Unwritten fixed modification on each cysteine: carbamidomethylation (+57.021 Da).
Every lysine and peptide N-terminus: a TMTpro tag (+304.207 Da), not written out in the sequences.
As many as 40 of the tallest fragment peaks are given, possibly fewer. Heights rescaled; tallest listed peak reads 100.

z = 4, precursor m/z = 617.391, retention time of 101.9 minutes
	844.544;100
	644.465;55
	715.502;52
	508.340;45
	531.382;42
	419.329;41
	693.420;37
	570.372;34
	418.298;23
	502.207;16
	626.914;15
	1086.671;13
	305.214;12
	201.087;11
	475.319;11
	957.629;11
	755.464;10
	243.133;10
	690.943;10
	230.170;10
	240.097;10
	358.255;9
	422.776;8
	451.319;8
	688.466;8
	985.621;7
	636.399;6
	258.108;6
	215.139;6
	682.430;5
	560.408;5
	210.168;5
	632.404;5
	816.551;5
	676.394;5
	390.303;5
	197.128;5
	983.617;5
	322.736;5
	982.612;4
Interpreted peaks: no ion series assigned
Assignment: unknown
Neutral mass: 2465.535 Da

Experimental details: Derived from Homo sapiens. Proteolysis: trypsin. Acquisition: HCD on Orbitrap Exploris 480.